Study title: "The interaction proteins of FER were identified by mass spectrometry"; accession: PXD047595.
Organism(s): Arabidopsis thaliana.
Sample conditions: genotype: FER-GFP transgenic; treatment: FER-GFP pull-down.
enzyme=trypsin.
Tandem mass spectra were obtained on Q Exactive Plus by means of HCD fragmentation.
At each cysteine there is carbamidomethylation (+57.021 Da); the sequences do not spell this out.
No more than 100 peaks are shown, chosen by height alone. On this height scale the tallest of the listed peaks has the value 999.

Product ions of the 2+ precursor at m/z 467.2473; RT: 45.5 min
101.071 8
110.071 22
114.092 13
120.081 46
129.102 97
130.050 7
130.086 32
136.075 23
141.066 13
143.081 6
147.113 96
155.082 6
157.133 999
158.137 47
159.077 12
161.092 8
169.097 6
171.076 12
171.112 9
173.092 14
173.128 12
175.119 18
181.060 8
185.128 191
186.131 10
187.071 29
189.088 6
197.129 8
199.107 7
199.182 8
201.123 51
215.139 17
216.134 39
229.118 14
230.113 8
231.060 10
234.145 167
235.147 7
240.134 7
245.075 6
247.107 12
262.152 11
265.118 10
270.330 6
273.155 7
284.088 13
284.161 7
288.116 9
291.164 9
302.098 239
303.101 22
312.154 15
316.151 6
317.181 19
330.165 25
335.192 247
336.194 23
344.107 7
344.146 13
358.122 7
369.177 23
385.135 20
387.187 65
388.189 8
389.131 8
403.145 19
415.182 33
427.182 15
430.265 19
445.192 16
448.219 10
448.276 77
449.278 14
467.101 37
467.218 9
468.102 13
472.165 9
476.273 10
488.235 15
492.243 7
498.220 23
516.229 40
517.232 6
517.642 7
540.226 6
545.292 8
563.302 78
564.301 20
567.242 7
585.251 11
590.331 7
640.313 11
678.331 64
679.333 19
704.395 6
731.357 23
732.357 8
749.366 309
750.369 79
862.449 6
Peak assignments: 129.102 is y1-18, 130.086 is y1-17, 147.113 is y1, 157.133 is a2, 158.137 is a2+i, 159.077 is AD-28 internal, 161.092 is TS-28 internal, 171.076 is TS-18 internal, 185.128 is b2, 186.131 is b2+i, 187.071 is AD internal, 189.088 is TS internal, 197.129 is IT-18 internal, 201.123 is DI-28 internal, 215.139 is IT internal, 216.134 is y2-18, 229.118 is DI internal, 231.060 is DD internal, 234.145 is y2, 235.147 is y2+i, 302.098 is ADD internal, 303.101 is ADD internal+i, 312.154 is DIT-18 internal, 317.181 is y3-18, 330.165 is DIT internal, 335.192 is y3, 336.194 is y3+i, 344.146 is DDI internal, 415.182 is IADD internal, 430.265 is y4-18, 445.192 is DDIT internal, 448.276 is y4, 449.278 is y4+i, 545.292 is y5-18, 563.302 is y5, 564.301 is y5+i, 678.331 is y6, 679.333 is y6+i, 731.357 is y7-18, 732.357 is y7-18+i, 749.366 is y7, 750.369 is y7+i, 862.449 is y8
Possible peptides:
1. AIADDITSK	near certain
Modifications: none
Molecular formula: C39H68N10O16
Calculated mass: 932.4815 Da
Bonds covered: 8 of 8
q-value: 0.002
Source protein: Cytochrome b6 (petB, P56773)
Location: 16-24
Protein's organism: Arabidopsis thaliana
Termini: one end was not made by the enzyme
Residues whose order the peaks leave open: none